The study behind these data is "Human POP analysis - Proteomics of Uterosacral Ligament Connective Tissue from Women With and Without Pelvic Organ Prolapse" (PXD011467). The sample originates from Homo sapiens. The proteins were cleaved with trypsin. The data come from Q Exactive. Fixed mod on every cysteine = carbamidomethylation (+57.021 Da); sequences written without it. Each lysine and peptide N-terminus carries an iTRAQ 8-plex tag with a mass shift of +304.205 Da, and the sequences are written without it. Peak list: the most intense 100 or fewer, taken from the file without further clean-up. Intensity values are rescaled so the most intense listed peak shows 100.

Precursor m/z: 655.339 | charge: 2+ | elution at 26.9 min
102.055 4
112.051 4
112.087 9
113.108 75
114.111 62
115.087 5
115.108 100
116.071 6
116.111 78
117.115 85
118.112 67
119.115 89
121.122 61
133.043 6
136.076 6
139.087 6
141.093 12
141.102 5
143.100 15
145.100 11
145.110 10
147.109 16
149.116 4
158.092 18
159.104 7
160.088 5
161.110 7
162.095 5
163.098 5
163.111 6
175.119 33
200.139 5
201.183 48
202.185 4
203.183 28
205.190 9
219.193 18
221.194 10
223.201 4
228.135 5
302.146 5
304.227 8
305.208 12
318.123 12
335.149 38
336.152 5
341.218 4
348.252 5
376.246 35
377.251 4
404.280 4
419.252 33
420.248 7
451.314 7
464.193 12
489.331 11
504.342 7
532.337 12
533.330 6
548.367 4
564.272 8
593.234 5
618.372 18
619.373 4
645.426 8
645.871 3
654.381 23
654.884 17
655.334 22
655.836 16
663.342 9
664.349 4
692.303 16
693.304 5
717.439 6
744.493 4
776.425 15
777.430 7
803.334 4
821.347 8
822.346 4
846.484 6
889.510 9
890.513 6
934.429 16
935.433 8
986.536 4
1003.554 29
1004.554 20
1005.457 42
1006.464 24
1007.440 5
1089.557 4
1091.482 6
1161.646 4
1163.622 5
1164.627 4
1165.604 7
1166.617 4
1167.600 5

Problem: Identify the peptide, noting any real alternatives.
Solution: ALEVEECR - almost certain, 99%

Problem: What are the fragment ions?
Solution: y1+ = 175.119 | y2+ = 335.149 | y3+ = 464.193 | y4+ = 593.234 | y5+ = 692.303 | y6+ = 821.347 | y7+ = 934.429 | b1+ = 376.246 | b2+ = 489.331 | b3+ = 618.372 | b4+ = 717.439 | b5+ = 846.484 | y1-NH3+ = 158.092 | y2-NH3+ = 318.123 | y6-H2O+ = 803.334 | a1+ = 348.252 | E immonium = 102.055 | R-NH3 immonium = 112.087 | C(cam) immonium = 133.043 | reporter ion = 113.108 | reporter ion = 114.111 | reporter ion = 115.108 | reporter ion = 116.111 | reporter ion = 117.115 | reporter ion = 118.112 | reporter ion = 119.115 | reporter ion = 121.122 | y2+ isotope = 336.152 | b1+ isotope = 377.251 | b3+ isotope = 619.373 | y5+ isotope = 693.304 | y6+ isotope = 822.346 | y7+ isotope = 935.433